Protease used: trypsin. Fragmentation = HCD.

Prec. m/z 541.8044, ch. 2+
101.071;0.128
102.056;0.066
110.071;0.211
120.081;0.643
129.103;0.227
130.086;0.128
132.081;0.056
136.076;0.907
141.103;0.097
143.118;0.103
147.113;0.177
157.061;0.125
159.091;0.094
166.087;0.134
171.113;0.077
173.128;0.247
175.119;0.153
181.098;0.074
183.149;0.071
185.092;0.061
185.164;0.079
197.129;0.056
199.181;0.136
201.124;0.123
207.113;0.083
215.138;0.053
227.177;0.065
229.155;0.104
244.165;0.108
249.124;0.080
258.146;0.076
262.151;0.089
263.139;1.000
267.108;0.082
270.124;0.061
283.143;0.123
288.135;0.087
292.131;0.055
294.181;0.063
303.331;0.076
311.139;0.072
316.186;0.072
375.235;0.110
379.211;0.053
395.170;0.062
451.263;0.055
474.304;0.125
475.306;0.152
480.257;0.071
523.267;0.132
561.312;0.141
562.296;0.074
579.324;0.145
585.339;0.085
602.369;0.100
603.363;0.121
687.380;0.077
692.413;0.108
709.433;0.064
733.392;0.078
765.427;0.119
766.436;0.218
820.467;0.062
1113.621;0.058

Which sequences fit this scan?
QLHTVLQPF, 0.99

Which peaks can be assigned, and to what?
- y2, 263.139
- Imm-F, 120.081
- Imm-H, 110.071
- b5, 579.324
- b5-H2O, 561.312
- y1, 166.087
- a1, 101.071
- b6, 692.413
- y6-NH3, 687.380
- b5-NH3, 562.296
- b4, 480.257
- b7, 820.467
- b3, 379.211

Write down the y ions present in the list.
y1 and y2.

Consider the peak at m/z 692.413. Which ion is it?
The ion observed at m/z 692.413 is b6. It represents the first 6 residues (QLHTVL), charge 1+.